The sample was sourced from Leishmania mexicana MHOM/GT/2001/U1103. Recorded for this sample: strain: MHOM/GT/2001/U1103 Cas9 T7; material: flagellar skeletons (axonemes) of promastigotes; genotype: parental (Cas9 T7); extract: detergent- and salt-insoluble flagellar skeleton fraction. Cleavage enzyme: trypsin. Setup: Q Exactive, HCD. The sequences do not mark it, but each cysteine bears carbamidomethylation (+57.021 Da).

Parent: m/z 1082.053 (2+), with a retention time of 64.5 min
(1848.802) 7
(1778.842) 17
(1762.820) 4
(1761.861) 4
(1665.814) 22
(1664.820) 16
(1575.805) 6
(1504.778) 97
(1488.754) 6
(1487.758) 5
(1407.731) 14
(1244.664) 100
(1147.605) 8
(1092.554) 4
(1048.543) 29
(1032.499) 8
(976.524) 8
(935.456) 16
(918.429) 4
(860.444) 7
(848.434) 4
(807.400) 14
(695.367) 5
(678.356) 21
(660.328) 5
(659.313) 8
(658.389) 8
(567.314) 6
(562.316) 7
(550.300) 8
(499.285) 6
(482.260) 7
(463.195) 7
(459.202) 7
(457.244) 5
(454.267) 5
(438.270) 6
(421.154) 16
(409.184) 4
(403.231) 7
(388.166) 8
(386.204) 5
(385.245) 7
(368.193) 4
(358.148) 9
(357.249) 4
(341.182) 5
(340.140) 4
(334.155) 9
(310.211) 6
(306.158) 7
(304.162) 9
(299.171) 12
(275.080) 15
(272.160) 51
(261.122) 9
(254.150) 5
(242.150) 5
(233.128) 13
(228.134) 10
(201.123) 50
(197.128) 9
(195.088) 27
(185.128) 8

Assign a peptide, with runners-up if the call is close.
SLALNCPYPVLQEQFVER - firm

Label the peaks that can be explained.
185.128 internal LA, 197.128 internal PV, 201.123 b2, 228.134 internal LN, 233.128 internal PY-CO, 242.150 internal LQ, 254.150 b3-H2O, 261.122 internal PY, 272.160 b3, 275.080 internal NC, 299.171 internal ALN, 304.162 y2, 310.211 internal PVL, 357.249 a4, 385.245 b4, 386.204 y3-NH3, 388.166 internal LNC, 403.231 y3, 421.154 internal CPY, 438.270 internal PVLQ, 457.244 internal PYPV, 482.260 b5-NH3, 499.285 b5, 550.300 y4, 567.314 internal PVLQE, 659.313 b6, 678.356 y5, 695.367 y11-H2O 2+, 807.400 y6, 918.429 y7-NH3, 935.456 y7, 1048.543 y8, 1147.605 y9, 1244.664 y10, 1407.731 y11, 1487.758 y12-NH3, 1488.754 y12-NH3 isotope, 1504.778 y12, 1664.820 y13, 1665.814 y13 isotope, 1778.842 y14
Apparently also in the isolation window: GHYTEGAELIDSVLDVCRK/2 at m/z 1081.53, with 195.088 b2, 358.148 b3, 459.202 b4, 562.316 y4, 976.524 y8